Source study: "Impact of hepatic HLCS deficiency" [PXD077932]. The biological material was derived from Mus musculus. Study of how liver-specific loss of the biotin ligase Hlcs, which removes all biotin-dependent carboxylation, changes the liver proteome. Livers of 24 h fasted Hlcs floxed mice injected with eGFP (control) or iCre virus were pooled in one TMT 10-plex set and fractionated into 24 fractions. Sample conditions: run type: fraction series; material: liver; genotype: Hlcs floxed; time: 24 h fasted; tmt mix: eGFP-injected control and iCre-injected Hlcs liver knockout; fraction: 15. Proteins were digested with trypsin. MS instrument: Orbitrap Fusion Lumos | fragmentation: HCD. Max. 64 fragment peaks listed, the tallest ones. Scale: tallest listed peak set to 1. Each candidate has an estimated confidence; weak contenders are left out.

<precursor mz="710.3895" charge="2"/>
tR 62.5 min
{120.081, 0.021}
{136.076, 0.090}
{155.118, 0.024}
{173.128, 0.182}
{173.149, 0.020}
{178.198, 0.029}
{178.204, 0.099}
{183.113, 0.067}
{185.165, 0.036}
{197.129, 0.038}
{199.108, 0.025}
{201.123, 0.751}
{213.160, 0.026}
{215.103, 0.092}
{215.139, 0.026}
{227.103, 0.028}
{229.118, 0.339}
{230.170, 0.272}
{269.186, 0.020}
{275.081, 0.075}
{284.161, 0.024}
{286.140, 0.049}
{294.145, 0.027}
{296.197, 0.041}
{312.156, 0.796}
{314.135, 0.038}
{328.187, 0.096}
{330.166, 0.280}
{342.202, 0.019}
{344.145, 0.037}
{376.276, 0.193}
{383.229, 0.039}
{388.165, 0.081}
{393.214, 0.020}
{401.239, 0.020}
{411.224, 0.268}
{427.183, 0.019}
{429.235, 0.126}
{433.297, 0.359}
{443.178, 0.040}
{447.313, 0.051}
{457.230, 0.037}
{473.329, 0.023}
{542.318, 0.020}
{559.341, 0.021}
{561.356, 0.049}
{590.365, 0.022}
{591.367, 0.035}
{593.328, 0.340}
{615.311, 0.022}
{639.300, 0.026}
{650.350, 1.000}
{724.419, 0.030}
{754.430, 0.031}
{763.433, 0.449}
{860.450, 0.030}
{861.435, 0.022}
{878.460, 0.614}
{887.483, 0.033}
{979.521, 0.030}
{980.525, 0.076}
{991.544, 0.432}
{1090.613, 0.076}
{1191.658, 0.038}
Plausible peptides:
1. DITVLDLGC[Carbamidomethyl]GK[TMT6plex]: 0.99
Intensity explained: 82% | Backbone bonds with an ion: 9 of 10 | Protein's organism: Mus musculus | Neutral mass: 1418.764 Da | Residues the ladder does not order: D1-I2
Assignments: {"376.28": "y1", "433.30": "y2", "593.33": "y3", "650.35": "y4", "763.43": "y5", "878.46": "y6", "991.54": "y7", "1090.61": "y8", "1191.66": "y9", "229.12": "b2", "330.17": "b3", "429.24": "b4", "542.32": "b5", "860.45": "y6-H2O", "861.44": "y6-NH3", "312.16": "b3-H2O", "411.22": "b4-H2O", "201.12": "a2", "401.24": "a4", "185.17": "int VL-CO", "197.13": "int IT-H2O", "213.16": "int VL", "215.14": "int IT", "275.08": "int GC[Carbamidomethyl]G", "286.14": "int DLG", "328.19": "int VLD", "342.20": "int LDL", "388.17": "int LGC[Carbamidomethyl]G", "230.17": "cleaved tag"}